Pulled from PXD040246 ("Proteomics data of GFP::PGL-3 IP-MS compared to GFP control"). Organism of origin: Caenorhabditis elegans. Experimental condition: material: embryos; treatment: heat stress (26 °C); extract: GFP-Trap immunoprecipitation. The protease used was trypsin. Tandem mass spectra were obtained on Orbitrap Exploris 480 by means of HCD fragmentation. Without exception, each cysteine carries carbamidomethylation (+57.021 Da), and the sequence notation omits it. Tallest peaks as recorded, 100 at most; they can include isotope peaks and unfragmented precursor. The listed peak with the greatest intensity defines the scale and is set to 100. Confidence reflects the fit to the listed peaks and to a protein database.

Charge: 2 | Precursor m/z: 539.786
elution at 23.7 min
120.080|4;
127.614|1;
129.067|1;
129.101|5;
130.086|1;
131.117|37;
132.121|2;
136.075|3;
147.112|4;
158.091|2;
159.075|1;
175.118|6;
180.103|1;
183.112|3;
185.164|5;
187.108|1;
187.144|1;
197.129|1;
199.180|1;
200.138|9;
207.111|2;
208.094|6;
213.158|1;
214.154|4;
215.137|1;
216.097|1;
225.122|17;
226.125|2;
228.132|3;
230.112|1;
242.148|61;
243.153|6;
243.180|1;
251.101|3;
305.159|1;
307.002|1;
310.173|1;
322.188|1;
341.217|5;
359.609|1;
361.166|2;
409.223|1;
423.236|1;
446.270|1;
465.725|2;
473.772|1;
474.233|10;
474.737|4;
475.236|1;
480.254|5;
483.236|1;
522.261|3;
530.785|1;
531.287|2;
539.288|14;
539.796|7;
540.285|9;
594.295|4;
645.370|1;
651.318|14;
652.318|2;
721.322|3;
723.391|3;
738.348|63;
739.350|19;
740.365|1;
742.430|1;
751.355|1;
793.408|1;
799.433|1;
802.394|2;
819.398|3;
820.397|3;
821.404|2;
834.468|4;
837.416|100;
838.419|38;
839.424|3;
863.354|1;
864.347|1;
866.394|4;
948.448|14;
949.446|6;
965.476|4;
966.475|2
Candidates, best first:
1. LQVSGNGTFR (99%)
Mods: none
Molecular formula: C46H75N15O15
Matched intensity: 74%
Backbone bonds with an ion: 9 of 9
Organism: Caenorhabditis elegans
Neutral mass: 1077.557 Da
Order not shown by the fragments: none
Assigned peaks:
* 175.12 = y1+
* 322.19 = y2+
* 423.24 = y3+
* 480.25 = y4+
* 594.30 = y5+
* 651.32 = y6+
* 738.35 = y7+
* 837.42 = y8+
* 965.48 = y9+
* 483.24 = y9++
* 242.15 = b2+
* 341.22 = b3+
* 158.09 = y1-NH3+
* 305.16 = y2-NH3+
* 721.32 = y7-NH3+
* 361.17 = y7-NH3++
* 820.40 = y8-NH3+
* 948.45 = y9-NH3+
* 474.23 = y9-H2O++
* 225.12 = b2-NH3+
* 214.15 = a2+
* 159.08 = int(GT)
* 187.11 = int(VS)
* 200.14 = int(QV-CO)
* 228.13 = int(QV)
* 120.08 = immonium F
* 226.13 = b2-NH3+ iso1
* 243.15 = b2+ iso1
* 474.74 = y9-H2O++ iso1
* 475.24 = y9-H2O++ iso2
* 652.32 = y6+ iso1
* 739.35 = y7+ iso1
* 821.40 = y8-NH3+ iso1
* 838.42 = y8+ iso1
* 839.42 = y8+ iso2
* 949.45 = y9-NH3+ iso1
* 966.48 = y9+ iso1